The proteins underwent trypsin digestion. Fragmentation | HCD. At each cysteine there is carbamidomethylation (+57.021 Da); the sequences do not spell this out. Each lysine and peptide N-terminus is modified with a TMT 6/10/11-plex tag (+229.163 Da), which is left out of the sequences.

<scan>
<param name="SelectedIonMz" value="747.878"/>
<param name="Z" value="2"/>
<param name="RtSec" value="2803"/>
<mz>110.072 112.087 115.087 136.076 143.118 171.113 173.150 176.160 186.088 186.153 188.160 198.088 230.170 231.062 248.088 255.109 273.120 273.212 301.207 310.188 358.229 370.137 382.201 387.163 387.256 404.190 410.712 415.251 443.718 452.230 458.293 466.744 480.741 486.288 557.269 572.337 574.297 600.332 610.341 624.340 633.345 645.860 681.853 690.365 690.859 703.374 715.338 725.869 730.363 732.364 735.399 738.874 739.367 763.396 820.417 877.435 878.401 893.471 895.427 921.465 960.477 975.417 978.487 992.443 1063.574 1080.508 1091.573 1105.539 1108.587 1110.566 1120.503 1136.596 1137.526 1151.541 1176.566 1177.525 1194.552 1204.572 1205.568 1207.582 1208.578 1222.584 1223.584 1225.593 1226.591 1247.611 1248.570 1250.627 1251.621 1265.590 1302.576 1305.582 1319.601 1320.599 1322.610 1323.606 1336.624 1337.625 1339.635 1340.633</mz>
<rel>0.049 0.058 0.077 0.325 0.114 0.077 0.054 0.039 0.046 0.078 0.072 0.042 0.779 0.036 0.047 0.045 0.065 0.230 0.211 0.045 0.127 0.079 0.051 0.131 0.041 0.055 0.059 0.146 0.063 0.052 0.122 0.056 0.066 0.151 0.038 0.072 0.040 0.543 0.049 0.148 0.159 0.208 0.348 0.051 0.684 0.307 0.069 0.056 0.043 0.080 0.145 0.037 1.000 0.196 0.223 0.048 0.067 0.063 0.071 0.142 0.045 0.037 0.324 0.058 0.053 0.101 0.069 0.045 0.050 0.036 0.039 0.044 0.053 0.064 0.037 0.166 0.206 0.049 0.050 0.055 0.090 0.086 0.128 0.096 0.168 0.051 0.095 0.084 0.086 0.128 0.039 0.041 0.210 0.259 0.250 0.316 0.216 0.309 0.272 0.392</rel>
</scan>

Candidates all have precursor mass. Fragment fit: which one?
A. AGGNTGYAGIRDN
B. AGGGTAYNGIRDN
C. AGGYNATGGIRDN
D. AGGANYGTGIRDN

D, which is AGGANYGTGIRDN. In terms of matched b and y ions, the counts are 14 for A, 14 for B, 16 for C and 20 for D.

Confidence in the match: 0.99
Explained peaks: y2 (248.09) | y3 (404.19) | y5 (574.30) | y7 (732.36) | y8 (895.43) | y10 (1080.51) | y11 (1137.53) | y12 (1194.55) | b1 (301.21) | b2 (358.23) | b3 (415.25) | b4 (486.29) | b5 (600.33) | b6 (763.40) | b7 (820.42) | b8 (921.47) | b9 (978.49) | b10 (1091.57) | b11²⁺ (624.34) | b12²⁺ (681.85) | y2-NH3 (231.06) | y3-NH3 (387.16) | y5-NH3 (557.27) | y7-NH3 (715.34) | y8-NH3 (878.40) | y9-NH3 (992.44) | y11-NH3 (1120.50) | y12-NH3 (1177.53) | b9-H2O (960.48) | a1 (273.21) | a3 (387.26) | a4 (458.29) | a5 (572.34) | a6 (735.40) | a8 (893.47) | a10 (1063.57) | prec-H2O²⁺ (738.87) | prec-NH3²⁺ (739.37) | internal GI-CO (143.12) | internal GI (171.11) | internal AN (186.09) | Imm-R-NH3 (112.09) | Imm-Y (136.08) | cleaved tag (230.17)